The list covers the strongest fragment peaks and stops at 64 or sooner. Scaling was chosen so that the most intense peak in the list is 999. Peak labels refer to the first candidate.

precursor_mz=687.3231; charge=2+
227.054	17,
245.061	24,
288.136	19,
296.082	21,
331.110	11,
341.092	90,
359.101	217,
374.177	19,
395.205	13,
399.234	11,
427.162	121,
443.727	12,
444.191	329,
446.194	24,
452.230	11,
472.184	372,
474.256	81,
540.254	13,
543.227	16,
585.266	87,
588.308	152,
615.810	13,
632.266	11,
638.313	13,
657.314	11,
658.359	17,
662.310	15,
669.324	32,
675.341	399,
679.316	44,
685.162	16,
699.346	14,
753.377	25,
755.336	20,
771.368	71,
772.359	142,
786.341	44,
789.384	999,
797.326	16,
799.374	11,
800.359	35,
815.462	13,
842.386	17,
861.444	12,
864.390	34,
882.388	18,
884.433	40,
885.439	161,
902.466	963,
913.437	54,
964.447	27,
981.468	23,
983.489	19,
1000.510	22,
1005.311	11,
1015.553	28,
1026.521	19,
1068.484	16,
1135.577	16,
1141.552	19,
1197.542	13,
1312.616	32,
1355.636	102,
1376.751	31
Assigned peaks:
ion	m/z
y5	588.31
y6 +S	675.34
y7 +N	789.38
y8 +L	902.47
y9 +I	1015.55
b2 +C(pyrocam)T	245.06
b3 +N	359.10
b4 +I	472.18
b5 +L	585.27
b7 +NS	786.34
y3-H2O	399.23
y7-H2O	771.37
y7-NH3	772.36
y8-NH3	885.44
b3-H2O	341.09
a3	331.11
a4	444.19
Best hit: C(pyrocam)TNILNSNGELR (moderate, 75%)

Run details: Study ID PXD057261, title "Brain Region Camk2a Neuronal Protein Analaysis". The sample was sourced from Mus musculus. Recorded for this sample: extract: BONCAT-labelled protein enrichment (DBCO beads). The proteins had been digested by trypsin. Data acquired on timsTOF Pro.